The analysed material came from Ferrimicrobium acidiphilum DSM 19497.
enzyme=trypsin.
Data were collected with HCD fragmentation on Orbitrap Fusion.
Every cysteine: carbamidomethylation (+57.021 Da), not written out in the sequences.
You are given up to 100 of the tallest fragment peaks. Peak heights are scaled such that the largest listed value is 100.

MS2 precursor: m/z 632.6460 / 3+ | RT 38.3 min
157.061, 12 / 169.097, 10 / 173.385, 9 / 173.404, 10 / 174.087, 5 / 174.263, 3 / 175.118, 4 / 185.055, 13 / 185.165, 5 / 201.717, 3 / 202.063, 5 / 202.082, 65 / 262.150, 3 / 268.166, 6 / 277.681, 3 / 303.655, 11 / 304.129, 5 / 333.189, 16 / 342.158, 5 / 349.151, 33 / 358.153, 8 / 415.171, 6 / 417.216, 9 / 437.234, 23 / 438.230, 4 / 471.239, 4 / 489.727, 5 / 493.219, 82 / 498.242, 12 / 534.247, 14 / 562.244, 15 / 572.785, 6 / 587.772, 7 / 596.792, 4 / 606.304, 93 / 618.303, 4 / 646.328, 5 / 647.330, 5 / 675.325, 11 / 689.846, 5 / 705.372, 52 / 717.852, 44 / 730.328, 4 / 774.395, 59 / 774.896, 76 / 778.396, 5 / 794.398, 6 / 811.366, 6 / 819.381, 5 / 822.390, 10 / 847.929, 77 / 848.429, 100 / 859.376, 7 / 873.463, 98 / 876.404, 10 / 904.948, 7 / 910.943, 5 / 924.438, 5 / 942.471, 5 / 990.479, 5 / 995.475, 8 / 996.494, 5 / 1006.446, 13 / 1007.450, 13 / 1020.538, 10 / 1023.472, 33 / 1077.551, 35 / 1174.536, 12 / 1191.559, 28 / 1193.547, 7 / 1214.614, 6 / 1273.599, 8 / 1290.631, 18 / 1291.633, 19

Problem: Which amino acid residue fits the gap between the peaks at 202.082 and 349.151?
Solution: The step is 147.069; phenylalanine (F) has residue mass 147.068 and matches it.

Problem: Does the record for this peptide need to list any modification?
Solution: No.

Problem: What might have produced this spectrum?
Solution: SNFLGYHGFPAVICASR (very strong)

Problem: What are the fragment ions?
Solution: 175.118 y1, 262.150 y2, 333.189 y3, 493.219 y4, 606.304 y5, 303.655 y5^2+, 705.372 y6, 873.463 y8, 437.234 y8^2+, 1020.538 y9, 1077.551 y10, 1214.614 y11, 717.852 y13^2+, 774.395 y14^2+, 847.929 y15^2+, 904.948 y16^2+, 202.082 b2, 349.151 b3, 819.381 b7, 876.404 b8, 1023.472 b9, 1191.559 b11, 1290.631 b12, 185.055 b2-NH3, 859.376 b8-NH3, 1006.446 b9-NH3, 1174.536 b11-NH3, 587.772 b11-NH3^2+, 1273.599 b12-NH3, 174.087 a2, 995.475 a9, 169.097 int PA, 268.166 int PAV, 342.158 int HGF, 358.153 int GYH, 415.171 int GYHG, 471.239 int LGYH, 774.896 y14^2+ isotope, 848.429 y15^2+ isotope, 1007.450 b9-NH3 isotope, 1291.633 b12 isotope

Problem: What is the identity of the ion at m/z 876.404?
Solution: You are looking at b8 at m/z 876.404, which corresponds to the first 8 residues (SNFLGYHG), charge 1+.

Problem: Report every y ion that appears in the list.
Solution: y1, y2, y3, y4, y5, y6, y8, y9, y10, y11, y13, y14, y15 and y16.